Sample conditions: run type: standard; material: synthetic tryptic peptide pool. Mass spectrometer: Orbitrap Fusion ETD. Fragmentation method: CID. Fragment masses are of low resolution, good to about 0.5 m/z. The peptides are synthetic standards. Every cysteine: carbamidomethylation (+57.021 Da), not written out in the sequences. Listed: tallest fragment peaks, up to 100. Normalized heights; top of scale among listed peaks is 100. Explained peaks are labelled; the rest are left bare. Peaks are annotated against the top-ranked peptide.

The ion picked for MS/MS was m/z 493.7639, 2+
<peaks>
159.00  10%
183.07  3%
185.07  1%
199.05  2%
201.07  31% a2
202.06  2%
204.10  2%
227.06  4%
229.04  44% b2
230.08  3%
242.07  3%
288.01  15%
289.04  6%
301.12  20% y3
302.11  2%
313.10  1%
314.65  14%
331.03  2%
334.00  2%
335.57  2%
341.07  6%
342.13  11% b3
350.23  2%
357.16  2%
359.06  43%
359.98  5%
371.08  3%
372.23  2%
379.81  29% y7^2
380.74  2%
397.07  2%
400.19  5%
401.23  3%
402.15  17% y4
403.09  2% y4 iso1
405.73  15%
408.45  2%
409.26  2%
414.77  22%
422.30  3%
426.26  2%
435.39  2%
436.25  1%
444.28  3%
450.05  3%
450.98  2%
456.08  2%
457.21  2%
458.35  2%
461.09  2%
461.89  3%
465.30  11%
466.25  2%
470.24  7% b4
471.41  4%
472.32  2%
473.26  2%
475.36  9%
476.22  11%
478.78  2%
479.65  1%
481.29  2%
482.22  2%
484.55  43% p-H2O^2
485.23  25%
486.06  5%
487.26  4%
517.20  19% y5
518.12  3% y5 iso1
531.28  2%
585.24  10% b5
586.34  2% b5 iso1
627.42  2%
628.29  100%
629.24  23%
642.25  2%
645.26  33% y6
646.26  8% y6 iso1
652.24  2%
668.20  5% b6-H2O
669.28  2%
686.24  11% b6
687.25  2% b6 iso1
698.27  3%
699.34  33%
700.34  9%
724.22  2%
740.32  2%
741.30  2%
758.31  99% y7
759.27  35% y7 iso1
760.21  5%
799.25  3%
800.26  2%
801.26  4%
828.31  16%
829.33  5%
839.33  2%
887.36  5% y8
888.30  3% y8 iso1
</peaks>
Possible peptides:
#1 VEIQDTPGK	strong
Modifications: none; Neutral mass: 985.513 Da; Order not fixed by the main ion series: P7-K9